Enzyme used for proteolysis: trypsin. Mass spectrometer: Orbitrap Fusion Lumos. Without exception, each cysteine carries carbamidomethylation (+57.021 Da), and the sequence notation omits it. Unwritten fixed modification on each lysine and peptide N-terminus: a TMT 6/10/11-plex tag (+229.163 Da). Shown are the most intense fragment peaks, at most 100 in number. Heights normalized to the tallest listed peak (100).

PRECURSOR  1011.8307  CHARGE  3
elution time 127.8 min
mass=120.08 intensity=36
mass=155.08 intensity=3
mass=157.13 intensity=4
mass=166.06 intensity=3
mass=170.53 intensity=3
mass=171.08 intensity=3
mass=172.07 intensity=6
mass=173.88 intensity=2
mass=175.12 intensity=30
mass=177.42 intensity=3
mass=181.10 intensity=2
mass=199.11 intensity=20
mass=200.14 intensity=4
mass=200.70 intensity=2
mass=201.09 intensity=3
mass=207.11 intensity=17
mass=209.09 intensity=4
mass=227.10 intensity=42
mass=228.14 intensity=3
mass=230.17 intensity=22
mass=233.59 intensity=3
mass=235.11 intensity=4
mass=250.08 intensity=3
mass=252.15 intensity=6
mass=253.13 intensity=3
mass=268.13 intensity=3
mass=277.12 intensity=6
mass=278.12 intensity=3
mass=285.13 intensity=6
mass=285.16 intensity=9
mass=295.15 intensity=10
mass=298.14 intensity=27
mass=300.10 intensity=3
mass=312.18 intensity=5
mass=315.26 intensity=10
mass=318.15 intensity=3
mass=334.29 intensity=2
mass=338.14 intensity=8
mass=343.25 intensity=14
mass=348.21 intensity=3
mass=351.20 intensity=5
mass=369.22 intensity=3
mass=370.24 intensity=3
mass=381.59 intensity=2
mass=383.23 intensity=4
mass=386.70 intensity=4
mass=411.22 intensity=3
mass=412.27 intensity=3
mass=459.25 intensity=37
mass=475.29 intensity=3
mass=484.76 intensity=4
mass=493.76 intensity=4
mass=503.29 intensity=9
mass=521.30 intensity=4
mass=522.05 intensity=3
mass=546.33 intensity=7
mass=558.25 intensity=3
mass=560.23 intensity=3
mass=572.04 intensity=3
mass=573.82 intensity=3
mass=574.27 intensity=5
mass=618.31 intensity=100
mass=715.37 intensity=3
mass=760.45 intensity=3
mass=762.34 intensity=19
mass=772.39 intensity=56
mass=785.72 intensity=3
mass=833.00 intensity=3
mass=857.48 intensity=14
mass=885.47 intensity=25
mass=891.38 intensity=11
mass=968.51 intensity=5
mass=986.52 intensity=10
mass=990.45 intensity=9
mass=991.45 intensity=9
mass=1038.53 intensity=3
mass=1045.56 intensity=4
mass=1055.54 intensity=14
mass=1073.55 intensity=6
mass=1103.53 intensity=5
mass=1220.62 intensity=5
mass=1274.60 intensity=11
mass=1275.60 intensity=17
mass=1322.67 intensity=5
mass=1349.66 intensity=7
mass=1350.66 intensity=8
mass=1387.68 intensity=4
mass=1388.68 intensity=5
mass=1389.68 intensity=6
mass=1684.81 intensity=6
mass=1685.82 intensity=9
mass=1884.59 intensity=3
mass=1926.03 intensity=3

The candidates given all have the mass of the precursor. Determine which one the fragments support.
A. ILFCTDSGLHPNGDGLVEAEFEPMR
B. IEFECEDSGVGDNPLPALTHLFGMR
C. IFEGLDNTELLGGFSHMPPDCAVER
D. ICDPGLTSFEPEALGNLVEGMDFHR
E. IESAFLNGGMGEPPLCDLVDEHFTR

D, peptide ICDPGLTSFEPEALGNLVEGMDFHR.

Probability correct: 99%
Peak identities: 120.08 [immonium F]; 155.08 [internal PG]; 172.07 [internal GN]; 175.12 [y(1)]; 199.11 [internal EP-28]; 200.14 [internal NL-28]; 201.09 [internal EA]; 207.11 [internal SF-28]; 209.09 [internal EP-18]; 227.10 [internal EP]; 228.14 [internal NL]; 230.17 [whole tag]; 235.11 [internal SF]; 277.12 [internal FE]; 285.13 [internal FH]; 285.16 [internal LGN]; 295.15 [y(2)-17]; 298.14 [internal PEA]; 312.18 [y(2)]; 315.26 [a(1)]; 343.25 [b(1)]; 369.22 [internal PGLT]; 411.22 [internal PEAL]; 459.25 [y(3)]; 475.29 [a(2)]; 503.29 [b(2)]; 574.27 [y(4)]; 618.31 [b(3)]; 715.37 [b(4)]; 762.34 [y(6)]; 772.39 [b(5)]; 857.48 [a(6)]; 885.47 [b(6)]; 891.38 [y(7)]; 968.51 [b(7)-18]; 986.52 [b(7)]; 990.45 [y(8)]; 991.45 [y(8) M+1]; 1045.56 [a(8)]; 1055.54 [b(8)-18]; 1073.55 [b(8)]; 1103.53 [y(9)]; 1220.62 [b(9)]; 1274.60 [y(11)]; 1349.66 [b(10)]; 1350.66 [b(10) M+1]; 1387.68 [y(12)]; 1388.68 [y(12) M+1]; 1389.68 [y(12) M+2]; 1684.81 [y(15)]; 1685.82 [y(15) M+1]